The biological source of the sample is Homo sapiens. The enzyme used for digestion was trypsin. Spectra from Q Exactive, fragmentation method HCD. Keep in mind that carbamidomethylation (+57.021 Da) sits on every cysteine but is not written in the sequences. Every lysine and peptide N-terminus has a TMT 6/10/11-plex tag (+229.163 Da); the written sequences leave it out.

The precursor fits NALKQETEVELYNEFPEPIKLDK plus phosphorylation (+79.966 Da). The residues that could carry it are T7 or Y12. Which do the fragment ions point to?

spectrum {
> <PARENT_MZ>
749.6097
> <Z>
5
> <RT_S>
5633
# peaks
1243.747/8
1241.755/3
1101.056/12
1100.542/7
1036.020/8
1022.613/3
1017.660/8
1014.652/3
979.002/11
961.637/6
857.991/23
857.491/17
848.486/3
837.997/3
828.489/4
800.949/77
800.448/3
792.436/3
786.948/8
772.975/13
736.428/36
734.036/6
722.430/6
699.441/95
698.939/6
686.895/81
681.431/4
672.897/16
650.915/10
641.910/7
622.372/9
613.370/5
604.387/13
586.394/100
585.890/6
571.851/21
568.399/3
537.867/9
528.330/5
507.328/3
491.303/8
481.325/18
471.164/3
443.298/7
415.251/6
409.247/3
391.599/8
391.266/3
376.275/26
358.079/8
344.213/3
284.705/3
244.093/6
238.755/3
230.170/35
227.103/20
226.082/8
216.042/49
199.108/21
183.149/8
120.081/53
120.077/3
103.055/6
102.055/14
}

Ion(s) b8(2+) at 686.895, b9(2+) at 736.428 and b10(2+) at 800.949: match for Y12, no match for T7. Site = Y12; peptide = NALKQETEVELY[+79.9663]NEFPEPIKLDK.

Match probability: 99%
Peak assignments:
  102.06 immonium E
  120.08 immonium F
  199.11 internal PE-28
  216.04 immonium Y(ph)
  226.08 internal NE-18
  227.10 internal PE
  230.17 whole tag
  244.09 internal NE
  344.21 b1
  358.08 internal Y[+79.9663]N
  376.28 y1
  391.27 y6(3+)
  415.25 b2
  443.30 b4(2+)
  471.16 internal LY[+79.9663]N
  481.33 y4(2+)
  491.30 y2
  507.33 b5(2+)
  528.33 b3
  537.87 y5(2+)
  568.40 internal PIK
  571.85 b6(2+)
  586.39 y6(2+)
  604.39 y3
  613.37 b7-18(2+)
  622.37 b7(2+)
  641.91 y7-18(2+)
  650.92 y7(2+)
  686.90 b8(2+)
  699.44 y8(2+)
  736.43 b9(2+)
  772.98 y9(2+)
  792.44 b10-17(2+)
  800.95 b10(2+)
  828.49 y10-18(2+)
  848.49 b11-18(2+)
  857.49 b11(2+)
  857.99 b11(2+) 13C
  961.64 y4
  979.00 b12(2+)
  1036.02 b13(2+)
  1100.54 b14(2+)
  1243.75 b7